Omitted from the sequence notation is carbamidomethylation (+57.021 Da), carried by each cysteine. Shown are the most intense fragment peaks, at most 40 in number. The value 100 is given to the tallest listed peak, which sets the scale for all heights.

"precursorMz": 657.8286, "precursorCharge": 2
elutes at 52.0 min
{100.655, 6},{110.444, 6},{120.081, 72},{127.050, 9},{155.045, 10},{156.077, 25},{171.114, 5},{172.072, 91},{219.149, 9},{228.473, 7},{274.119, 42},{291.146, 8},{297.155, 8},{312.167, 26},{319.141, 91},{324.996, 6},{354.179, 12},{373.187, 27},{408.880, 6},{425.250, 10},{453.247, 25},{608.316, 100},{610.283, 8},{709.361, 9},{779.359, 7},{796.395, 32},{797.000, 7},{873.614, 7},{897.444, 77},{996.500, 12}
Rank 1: GNFVTSTPAQGVH, 99%
PTMs: none
Calculated monoisotopic mass: 1313.6364 Da
Precursor error: +4.7 ppm
Matched intensity: 77%
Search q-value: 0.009
Protein: Mitotic checkpoint serine/threonine-protein kinase bub-1 (bub-1, Q21776)
Residues: 521-533
Organism: Caenorhabditis elegans
Termini: one end was not made by the enzyme
Residues whose order the peaks leave open: G1-N2, P8-Q10, G11-V12
Peak annotations: y6 = 608.316 | b2 = 172.072 | b3 = 319.141 | y9 = 897.444 | imm F = 120.081 | y8 = 796.395 | y3 = 312.167 | y1 = 156.077 | int. PAQGV = 453.247 | int. PAQG = 354.179 | b2-NH3 = 155.045 | y7 = 709.361 | int. PAQ = 297.155 | a3 = 291.146

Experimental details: The sample derives from Caenorhabditis elegans. Conditions of this sample: material: embryo extract; genotype: endogenous GFP-tagged BUB-1; treatment: GFP nanobody pull-down. Digestion was done with trypsin. The experiment used Q Exactive Plus as its mass spectrometer.